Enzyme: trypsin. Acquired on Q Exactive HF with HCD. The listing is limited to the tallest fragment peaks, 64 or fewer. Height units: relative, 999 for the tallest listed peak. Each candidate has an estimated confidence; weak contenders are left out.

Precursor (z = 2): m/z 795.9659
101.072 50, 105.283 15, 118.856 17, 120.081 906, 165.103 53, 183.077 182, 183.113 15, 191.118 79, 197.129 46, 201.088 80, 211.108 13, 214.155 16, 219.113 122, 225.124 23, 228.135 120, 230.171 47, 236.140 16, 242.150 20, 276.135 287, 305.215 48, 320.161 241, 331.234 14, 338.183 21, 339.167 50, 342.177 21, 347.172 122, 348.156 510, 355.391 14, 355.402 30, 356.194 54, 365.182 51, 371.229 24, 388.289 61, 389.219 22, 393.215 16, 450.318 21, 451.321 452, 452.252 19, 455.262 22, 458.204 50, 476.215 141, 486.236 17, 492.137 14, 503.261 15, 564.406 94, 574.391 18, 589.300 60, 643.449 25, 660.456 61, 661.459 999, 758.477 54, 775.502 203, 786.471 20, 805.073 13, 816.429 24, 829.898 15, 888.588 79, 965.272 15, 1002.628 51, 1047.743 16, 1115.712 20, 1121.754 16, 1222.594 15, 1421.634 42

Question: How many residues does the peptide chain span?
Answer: 11 residues.

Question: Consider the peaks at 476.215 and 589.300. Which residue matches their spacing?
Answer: Difference 113.085, in line with leucine or isoleucine (L/I) (residue mass 113.084).

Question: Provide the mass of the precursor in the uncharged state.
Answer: Take the m/z, subtract 1.00728, multiply what remains by 2, and you get 1589.917 Da.

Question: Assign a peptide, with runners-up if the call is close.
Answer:
1. [+42.0106]-SAFQINLNPLK[+304.2071] (confidence 99%)

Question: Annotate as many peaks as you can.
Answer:
mz,ion
101.07,Imm-Q
120.08,Imm-F
183.08,b2-H2O+
191.12,internal AF-CO
201.09,b2+
214.16,internal QI-CO
219.11,internal AF
228.14,internal IN
242.15,internal QI
276.14,internal FQ
305.22,whole tag
320.16,a3+
342.18,internal NLN
347.17,internal AFQ
348.16,b3+
356.19,internal QIN
389.22,internal FQI
451.32,y1+
455.26,internal INLN
458.20,b4-H2O+
476.22,b4+
503.26,internal FQIN
564.41,y2+
589.30,b5+
643.45,y3-H2O+
661.46,y3+
758.48,y4-NH3+
775.50,y4+
816.43,b7+
888.59,y5+
1002.63,y6+
1115.71,y7+

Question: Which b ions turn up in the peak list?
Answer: b2, b3, b4, b5 and b7.